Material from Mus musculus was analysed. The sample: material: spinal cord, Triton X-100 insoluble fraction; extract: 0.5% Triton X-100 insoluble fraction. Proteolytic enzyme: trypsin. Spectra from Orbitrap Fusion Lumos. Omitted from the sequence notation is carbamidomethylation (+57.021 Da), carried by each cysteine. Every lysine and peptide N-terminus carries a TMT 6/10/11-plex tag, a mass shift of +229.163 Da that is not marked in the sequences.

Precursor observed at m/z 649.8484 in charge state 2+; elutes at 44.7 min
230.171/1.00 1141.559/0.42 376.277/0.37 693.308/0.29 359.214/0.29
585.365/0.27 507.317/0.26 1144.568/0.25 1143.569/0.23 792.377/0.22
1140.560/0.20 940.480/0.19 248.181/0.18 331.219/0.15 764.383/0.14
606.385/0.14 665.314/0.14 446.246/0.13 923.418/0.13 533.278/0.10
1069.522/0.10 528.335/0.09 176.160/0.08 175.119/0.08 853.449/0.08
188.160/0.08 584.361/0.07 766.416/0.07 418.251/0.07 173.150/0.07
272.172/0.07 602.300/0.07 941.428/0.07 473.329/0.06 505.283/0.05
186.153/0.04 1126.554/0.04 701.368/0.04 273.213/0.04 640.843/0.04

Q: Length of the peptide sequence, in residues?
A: 7 residues in total.

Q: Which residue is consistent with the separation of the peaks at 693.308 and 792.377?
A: The gap comes to 99.069. The residue that fits is valine (V), residue mass 99.068.

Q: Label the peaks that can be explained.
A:
376.277  y1 +K
507.317  y2 +M
606.385  y3 +V
766.416  y4 +C
853.449  y5 +S
940.480  y6 +S
359.214  b1 +E
446.246  b2 +S
533.278  b3 +S
693.308  b4 +C
792.377  b5 +V
923.418  b6 +M
331.219  a1
418.251  a2
505.283  a3
665.314  a4
764.383  a5
640.843  prec-H2O²⁺
230.171  tag ion

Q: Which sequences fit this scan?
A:
1) ESSCVMK | 0.99

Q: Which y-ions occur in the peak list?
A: y1, y2, y3, y4, y5 and y6.

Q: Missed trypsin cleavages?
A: No, none.

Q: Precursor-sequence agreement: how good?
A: Compared with the calculated m/z (649.8461), the error amounts to +3.6 ppm.

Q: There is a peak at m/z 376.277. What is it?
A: That peak, m/z 376.277, is y1: the last residue (K), charge 1+.